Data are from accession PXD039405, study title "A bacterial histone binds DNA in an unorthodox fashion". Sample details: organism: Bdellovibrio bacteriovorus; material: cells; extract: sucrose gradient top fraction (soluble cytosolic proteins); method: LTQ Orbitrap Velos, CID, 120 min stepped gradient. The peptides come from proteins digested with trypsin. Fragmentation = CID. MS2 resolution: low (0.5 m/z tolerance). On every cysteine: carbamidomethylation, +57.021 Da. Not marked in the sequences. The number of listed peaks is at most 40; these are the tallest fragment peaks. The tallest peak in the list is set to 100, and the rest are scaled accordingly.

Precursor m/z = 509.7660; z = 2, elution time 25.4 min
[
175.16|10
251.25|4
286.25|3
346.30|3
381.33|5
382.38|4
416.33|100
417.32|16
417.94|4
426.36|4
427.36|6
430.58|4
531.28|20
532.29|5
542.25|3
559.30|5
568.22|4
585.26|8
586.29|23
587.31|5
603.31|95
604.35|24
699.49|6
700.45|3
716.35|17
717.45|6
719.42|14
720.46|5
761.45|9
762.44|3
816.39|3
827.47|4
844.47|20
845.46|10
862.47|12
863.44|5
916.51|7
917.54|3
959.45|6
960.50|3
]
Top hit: RTTEDIQR
Match confidence: 99%
Formula: C40H71N15O16
Calculated mass: 1017.5203 Da
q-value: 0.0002
Measured neutral mass: 1017.517 Da
Order not fixed by the main ion series: T3-E4
Matched peaks:
m/z 175.16: y1
m/z 416.33: y3
m/z 531.28: y4
m/z 761.45: y6
m/z 381.33: y6^2
m/z 862.47: y7
m/z 603.31: b5
m/z 716.35: b6
m/z 844.47: b7
m/z 286.25: y2-17
m/z 585.26: b5-18
m/z 586.29: b5-17
m/z 699.49: b6-17
m/z 827.47: b7-17
m/z 417.32: y3 isotope
m/z 532.29: y4 isotope
m/z 587.31: b5-17 isotope
m/z 604.35: b5 isotope
m/z 700.45: b6-17 isotope
m/z 717.45: b6 isotope
m/z 762.44: y6 isotope
m/z 863.44: y7 isotope